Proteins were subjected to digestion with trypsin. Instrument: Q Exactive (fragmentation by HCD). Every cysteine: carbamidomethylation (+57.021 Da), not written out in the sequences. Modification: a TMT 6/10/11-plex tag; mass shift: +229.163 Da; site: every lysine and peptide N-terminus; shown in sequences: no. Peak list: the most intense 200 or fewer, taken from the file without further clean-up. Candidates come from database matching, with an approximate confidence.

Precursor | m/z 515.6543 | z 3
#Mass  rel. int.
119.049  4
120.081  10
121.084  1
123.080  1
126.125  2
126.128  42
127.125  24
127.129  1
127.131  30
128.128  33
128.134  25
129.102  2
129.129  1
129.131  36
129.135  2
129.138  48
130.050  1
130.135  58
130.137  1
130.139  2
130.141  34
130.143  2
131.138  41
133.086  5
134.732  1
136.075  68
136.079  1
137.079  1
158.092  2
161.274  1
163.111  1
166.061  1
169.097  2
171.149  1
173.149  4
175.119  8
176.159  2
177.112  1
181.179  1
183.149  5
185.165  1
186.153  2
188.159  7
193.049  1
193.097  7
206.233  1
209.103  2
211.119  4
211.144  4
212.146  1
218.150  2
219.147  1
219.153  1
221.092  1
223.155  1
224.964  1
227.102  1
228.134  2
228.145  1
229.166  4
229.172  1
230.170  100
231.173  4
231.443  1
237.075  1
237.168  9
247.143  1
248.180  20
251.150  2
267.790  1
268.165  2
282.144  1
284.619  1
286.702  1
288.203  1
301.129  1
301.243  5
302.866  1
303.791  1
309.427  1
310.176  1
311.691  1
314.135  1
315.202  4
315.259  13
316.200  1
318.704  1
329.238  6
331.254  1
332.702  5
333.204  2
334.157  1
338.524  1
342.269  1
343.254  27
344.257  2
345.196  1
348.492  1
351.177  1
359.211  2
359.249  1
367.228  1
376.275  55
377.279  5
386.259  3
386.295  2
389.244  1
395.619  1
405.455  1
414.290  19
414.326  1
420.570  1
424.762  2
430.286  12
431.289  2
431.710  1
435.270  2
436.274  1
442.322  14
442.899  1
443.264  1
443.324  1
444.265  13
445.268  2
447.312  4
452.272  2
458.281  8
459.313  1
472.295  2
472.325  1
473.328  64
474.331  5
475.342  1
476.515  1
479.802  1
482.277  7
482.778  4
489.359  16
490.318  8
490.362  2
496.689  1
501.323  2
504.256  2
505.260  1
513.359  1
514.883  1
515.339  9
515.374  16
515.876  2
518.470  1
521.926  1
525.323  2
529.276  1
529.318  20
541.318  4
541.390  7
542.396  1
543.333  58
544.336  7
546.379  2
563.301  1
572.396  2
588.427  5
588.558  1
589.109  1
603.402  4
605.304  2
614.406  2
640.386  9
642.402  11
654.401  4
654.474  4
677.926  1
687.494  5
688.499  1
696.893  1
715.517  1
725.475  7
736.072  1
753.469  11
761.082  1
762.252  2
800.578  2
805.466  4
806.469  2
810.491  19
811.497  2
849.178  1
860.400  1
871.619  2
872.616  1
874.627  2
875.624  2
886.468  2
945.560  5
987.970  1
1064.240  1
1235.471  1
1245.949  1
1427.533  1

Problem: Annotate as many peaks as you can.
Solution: 376.275 = y1, 473.328 = y2, 237.168 = y2 2+, 572.396 = y3, 286.702 = y3 2+, 343.254 = b1, 414.290 = b2, 543.333 = b3, 640.386 = b4, 753.469 = b5, 810.491 = b6, 359.249 = y1-NH3, 525.323 = b3-H2O, 315.259 = a1, 386.295 = a2, 725.475 = a5, 183.149 = int(PI-CO), 193.097 = int(GY-CO), 211.144 = int(PI), 221.092 = int(GY), 227.102 = int(EP), 268.165 = int(PIG), 136.075 = imm. Y, 230.170 = cleaved tag, 126.125 = tag reporter, 126.128 = tag reporter, 127.125 = tag reporter, 127.129 = tag reporter, 127.131 = tag reporter, 128.128 = tag reporter, 128.134 = tag reporter, 129.129 = tag reporter, 129.131 = tag reporter, 129.135 = tag reporter, 129.138 = tag reporter, 130.135 = tag reporter, 130.137 = tag reporter, 130.139 = tag reporter, 130.141 = tag reporter, 130.143 = tag reporter, 131.138 = tag reporter, 137.079 = imm. Y M+1, 212.146 = int(PI) M+1, 231.173 = cleaved tag M+1, 344.257 = b1 M+1, 377.279 = y1 M+1, 474.331 = y2 M+1, 544.336 = b3 M+1, 811.497 = b6 M+1

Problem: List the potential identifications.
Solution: LAEPIGYVPK
Probability correct: 99%